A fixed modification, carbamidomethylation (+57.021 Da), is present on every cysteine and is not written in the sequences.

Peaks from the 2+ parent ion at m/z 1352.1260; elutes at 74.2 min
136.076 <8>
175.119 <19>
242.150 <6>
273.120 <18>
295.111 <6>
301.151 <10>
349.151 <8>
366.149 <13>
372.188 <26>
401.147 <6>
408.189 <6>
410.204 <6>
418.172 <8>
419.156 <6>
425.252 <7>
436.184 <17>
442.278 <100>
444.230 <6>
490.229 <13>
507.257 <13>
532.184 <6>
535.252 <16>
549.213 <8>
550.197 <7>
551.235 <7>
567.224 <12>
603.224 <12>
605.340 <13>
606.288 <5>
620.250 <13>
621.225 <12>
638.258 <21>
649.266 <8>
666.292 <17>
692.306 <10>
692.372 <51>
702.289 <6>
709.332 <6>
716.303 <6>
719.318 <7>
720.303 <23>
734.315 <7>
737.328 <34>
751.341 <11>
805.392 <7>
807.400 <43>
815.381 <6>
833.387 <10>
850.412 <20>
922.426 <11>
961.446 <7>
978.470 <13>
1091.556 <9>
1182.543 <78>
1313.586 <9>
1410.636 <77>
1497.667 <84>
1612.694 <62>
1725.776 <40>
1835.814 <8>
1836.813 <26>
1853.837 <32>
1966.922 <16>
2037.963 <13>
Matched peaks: 136.076: imm Y, 175.119: y1, 242.150: int IQ, 273.120: int SNA, 295.111: int YM, 301.151: b3, 349.151: int NAY, 366.149: int AYM, 372.188: b4, 425.252: y4-NH3, 436.184: int SNAY, 442.278: y4, 444.230: int MAIQ, 507.257: a5, 535.252: b5, 605.340: y5, 649.266: b6-NH3, 666.292: b6, 692.372: y6, 709.332: a7, 719.318: b7-H2O, 720.303: b7-NH3, 737.328: b7, 807.400: y7, 833.387: b8-NH3, 850.412: b8, 922.426: y8, 961.446: b9-NH3, 978.470: b9, 1091.556: b10, 1182.543: y10, 1313.586: y11, 1410.636: y12, 1497.667: y13, 1612.694: y14, 1725.776: y15, 1835.814: y16-H2O, 1836.813: y16-NH3, 1853.837: y16, 1966.922: y17, 2037.963: y18
Interpretation: VSNAYMAIQLDSPMPYDDSYPGLR (confidence 0.99)
PTMs: none
Elemental formula: C119H179N29O39S2
Theoretical neutral mass: 2702.2356 Da
Intensity explained: 83%
Bonds covered: 18 of 23
Protein match: Uncharacterized protein LOC116290172 (LOC116290172, A0A6P8H9A9)
Protein positions: 334-357
Neutral mass: 2702.237 Da

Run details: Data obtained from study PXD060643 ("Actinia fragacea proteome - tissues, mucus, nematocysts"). Organism of origin: Actinia fragacea. Recorded for this sample: extract: SDT buffer protein extract, trypsin digest. Digestion of the proteins employed trypsin. The instrument in this experiment was Q Exactive HF; ions were fragmented by HCD.